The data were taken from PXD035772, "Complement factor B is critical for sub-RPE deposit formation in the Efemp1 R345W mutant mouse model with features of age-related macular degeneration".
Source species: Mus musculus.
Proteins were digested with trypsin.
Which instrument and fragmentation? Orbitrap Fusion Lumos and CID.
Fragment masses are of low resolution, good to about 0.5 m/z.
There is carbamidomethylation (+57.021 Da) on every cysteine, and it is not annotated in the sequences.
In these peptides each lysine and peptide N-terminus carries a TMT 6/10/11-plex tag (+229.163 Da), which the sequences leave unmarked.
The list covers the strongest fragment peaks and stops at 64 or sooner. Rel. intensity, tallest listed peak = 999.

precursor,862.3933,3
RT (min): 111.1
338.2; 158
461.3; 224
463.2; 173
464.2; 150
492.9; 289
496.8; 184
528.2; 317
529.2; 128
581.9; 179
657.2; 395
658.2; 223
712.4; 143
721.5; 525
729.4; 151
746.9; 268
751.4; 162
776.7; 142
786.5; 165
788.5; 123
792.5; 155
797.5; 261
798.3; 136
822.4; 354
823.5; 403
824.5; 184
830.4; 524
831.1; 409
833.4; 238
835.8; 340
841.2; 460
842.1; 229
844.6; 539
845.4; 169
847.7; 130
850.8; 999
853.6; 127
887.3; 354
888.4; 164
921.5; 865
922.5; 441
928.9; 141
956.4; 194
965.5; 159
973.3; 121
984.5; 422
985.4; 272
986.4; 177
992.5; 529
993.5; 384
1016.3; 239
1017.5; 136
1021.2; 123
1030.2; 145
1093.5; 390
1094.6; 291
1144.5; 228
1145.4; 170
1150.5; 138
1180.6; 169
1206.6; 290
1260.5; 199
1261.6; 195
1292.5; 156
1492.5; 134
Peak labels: 921.5 is b6; 992.5 is b7; 721.5 is b11(2+); 922.5 is b6 isotope; 657.2 is y4; 1093.5 is b8; 993.5 is b7 isotope; 887.3 is y6; 822.4 is b5; 528.2 is y3; 1094.6 is b8 isotope; 746.9 is y11(2+); 797.5 is y12(2+); 1016.3 is y7; 1144.5 is y8; 658.2 is y4 isotope; 496.8 is b7(2+); 581.9 is b9-18(2+); 1145.4 is y8 isotope; 1180.6 is b9; 888.4 is y6 isotope; 751.4 is b4; 338.2 is y2; 712.4 is b11-18(2+); 1017.5 is y7 isotope; 1492.5 is y11; 529.2 is y3 isotope; 788.5 is y12-18(2+)
Matches: {"TQYEAVATSNM[Oxidation]QETEEW[Trp->Kynurenin]YR": "strong, 90%"}
Theoretical neutral mass: 2584.1591 Da
Precursor error: -0.4 ppm
Explained intensity: 47%
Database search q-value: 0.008
Protein: Glial fibrillary acidic protein (Gfap, P03995)